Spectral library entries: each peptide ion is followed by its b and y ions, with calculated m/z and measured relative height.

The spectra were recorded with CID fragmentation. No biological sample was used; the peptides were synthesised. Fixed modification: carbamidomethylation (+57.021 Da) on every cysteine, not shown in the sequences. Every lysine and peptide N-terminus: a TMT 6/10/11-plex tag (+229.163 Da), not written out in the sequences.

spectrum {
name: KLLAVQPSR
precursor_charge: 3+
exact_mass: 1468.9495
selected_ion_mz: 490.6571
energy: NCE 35
mz,rel. int.,annotation
175.119,7,y1
294.218,15,b1++
350.760,32,b2++
359.204,9,y3
385.730,1,y7++
407.302,49,b3++
442.820,57,b4++
556.384,54,b6++
586.331,11,y5
587.428,4,b1
604.910,1,b7++
648.426,19,b8++
657.368,100,y6
770.452,8,y7
883.536,6,y8
884.633,5,b4
983.702,3,b5
1111.760,1,b6
}

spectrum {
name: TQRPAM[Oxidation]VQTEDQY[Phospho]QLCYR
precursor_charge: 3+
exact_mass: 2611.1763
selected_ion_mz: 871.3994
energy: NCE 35
mz,rel. int.,annotation
308.192,4,b3++
331.218,7,b1
338.182,7,y2
356.719,1,b4++
392.237,4,b5++
459.276,6,b2
465.755,8,b6++
491.696,5,y6++
498.213,21,y3
515.289,9,b7++
555.726,1,y7++
579.319,18,b8++
611.297,7,y4
613.239,8,y8++
615.378,13,b3
629.842,6,b9++
677.760,3,y9++
694.364,28,b10++
712.430,12,b4
728.284,9,y10++
739.356,20,y5
751.877,100,b11++
783.467,20,b5
792.313,19,y11++
841.848,45,y12++
915.365,4,y13++
930.503,5,b6
937.421,10,b13++
950.884,8,y14++
982.385,11,y6
999.410,15,y15++
1001.451,20,b14++
1029.571,1,b7
1057.993,12,b15++
1077.461,3,y16++
1110.444,22,y7
1138.008,9,b16++
1141.490,5,y17++
1157.630,3,b8
1219.540,6,b17++
1225.471,19,y8
1354.513,4,y9
1387.720,1,b10
1455.561,8,y10
1502.747,2,b11
1583.620,7,y11
1682.688,2,y12
1997.813,1,y15
}

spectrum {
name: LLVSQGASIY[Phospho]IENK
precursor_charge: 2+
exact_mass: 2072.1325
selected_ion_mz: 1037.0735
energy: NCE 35
mz,rel. int.,annotation
343.254,14,b1
376.276,100,y1
456.338,29,b2
490.319,15,y2
555.407,34,b3
619.361,11,y3
623.818,2,y8++
642.439,12,b4
652.328,3,y9++
716.358,1,y10++
732.445,14,y4
770.497,17,b5
809.408,3,y12++
827.519,17,b6
865.950,1,y13++
898.556,25,b7
975.475,24,y5
985.588,14,b8
1088.559,10,y6
1098.672,8,b9
1175.591,24,y7
1246.628,9,y8
1303.650,25,y9
1341.702,4,b10
1454.786,6,b11
1518.740,46,y11
1583.828,6,b12
1617.809,9,y12
1697.871,6,b13
1730.893,7,y13
}

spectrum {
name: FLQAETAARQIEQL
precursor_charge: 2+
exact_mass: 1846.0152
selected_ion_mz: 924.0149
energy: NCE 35
mz,rel. int.,annotation
377.239,12,b1
389.203,1,y3
490.323,15,b2
579.809,1,y10++
609.346,13,b9++
618.381,20,b3
630.346,3,y5
673.375,13,b10++
679.357,2,y12++
689.418,11,b4
729.917,15,b11++
735.899,3,y13++
786.447,10,y6
794.438,71,b12++
818.461,23,b5
857.484,10,y7
858.468,100,b13++
928.521,1,y8
990.546,8,b7
1029.569,19,y9
1061.583,8,b8
1158.611,7,y10
1217.684,4,b9
1229.648,19,y11
1345.743,1,b10
1357.707,12,y12
1458.827,4,b11
1470.791,11,y13
1587.869,3,b12
}

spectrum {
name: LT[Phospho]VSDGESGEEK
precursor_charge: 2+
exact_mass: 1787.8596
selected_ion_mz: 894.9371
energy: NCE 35
mz,rel. int.,annotation
343.254,10,b1
376.276,11,y1
505.318,10,y2
524.268,10,b2
623.337,11,b3
634.361,2,y3
691.382,10,y4
710.369,4,b4
778.414,28,y5
825.396,46,b5
907.457,3,y6
964.478,100,y7
1011.460,10,b7
1079.505,14,y8
1166.537,74,y9
1265.606,59,y10
1284.556,4,b10
1413.598,4,b11
1446.620,2,y11
}

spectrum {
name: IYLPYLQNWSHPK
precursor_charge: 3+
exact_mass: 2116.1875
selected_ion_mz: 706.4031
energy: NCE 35
mz,rel. int.,annotation
305.697,6,y3++
343.254,5,b1
349.213,3,y4++
376.276,12,y1
442.253,4,y5++
473.328,100,y2
499.274,5,y6++
506.318,5,b2
563.304,2,y7++
610.387,12,y3
619.402,27,b3
697.419,18,y4
749.904,13,y10++
806.446,4,y11++
822.940,10,b11++
871.467,2,b12++
879.518,21,b5
883.499,6,y5
887.978,6,y12++
992.602,13,b6
997.542,5,y6
1120.660,7,b7
1125.600,1,y7
1234.703,8,b8
1420.783,3,b9
1507.815,6,b10
}

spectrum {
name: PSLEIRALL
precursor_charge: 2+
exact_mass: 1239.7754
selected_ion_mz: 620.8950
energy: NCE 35
mz,rel. int.,annotation
245.186,1,y2
414.255,6,b2
463.287,37,b6++
472.324,9,y4
498.806,31,b7++
527.339,12,b3
555.348,58,b8++
585.408,100,y5
656.382,93,b4
714.451,6,y6
769.466,8,b5
827.535,6,y7
914.567,4,y8
925.567,1,b6
}

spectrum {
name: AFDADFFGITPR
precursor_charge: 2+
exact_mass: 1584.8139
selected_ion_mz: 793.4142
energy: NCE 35
mz,rel. int.,annotation
272.172,2,y2
301.207,11,b1
373.219,2,y3
448.276,12,b2
543.325,4,y5
563.303,100,b3
634.340,7,b4
690.393,5,y6
749.367,67,b5
837.462,87,y7
896.435,7,b6
952.489,7,y8
1023.526,98,y9
1043.504,5,b7
1100.525,8,b8
1138.553,12,y10
1213.609,7,b9
1285.621,10,y11
1314.657,5,b10
1411.710,3,b11
}

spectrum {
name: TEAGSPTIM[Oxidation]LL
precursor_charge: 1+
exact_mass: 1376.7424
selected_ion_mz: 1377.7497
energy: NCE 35
mz,rel. int.,annotation
460.260,12,b2
531.298,15,b3
588.319,14,b4
606.353,2,y5
675.351,66,b5
703.406,16,y6
772.404,3,b6
790.438,2,y7
847.459,1,y8
873.452,39,b7
918.496,3,y9
986.536,100,b8
1047.539,3,y10
1133.571,56,b9
1246.655,78,b10
}